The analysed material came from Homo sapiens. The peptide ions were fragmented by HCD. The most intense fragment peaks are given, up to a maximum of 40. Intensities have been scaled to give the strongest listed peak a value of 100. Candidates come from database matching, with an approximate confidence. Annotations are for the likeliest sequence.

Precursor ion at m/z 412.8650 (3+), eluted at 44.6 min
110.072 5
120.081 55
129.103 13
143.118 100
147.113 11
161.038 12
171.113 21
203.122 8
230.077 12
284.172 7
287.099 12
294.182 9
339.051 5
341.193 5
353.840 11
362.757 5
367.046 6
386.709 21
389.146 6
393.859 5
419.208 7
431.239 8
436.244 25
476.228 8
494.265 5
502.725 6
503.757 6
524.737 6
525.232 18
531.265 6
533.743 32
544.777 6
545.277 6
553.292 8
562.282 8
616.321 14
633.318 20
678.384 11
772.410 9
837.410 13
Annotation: 110.072 -> immonium H; 120.081 -> immonium F; 129.103 -> y1-H2O+; 143.118 -> a2+; 147.113 -> y1+; 171.113 -> b2+; 230.077 -> DN internal; 284.172 -> y2+; 287.099 -> DNG internal; 393.859 -> y10+++; 419.208 -> y7++; 431.239 -> y3+; 476.228 -> y8++; 524.737 -> y9-H2O++; 525.232 -> y9-NH3++; 533.743 -> y9++; 562.282 -> y4+; 633.318 -> y5+; 837.410 -> y7+
Assignment: GLDNGFAMFHK, 99%
PTMs: none; Chemical formula: C56H81N15O15S; Monoisotopic mass: 1235.5757 Da; Error: -2.1 ppm; Matched intensity: 65%; Cleavages seen: 9 of 10; Neutral mass: 1235.573 Da; Residues the ladder does not order: G5-F6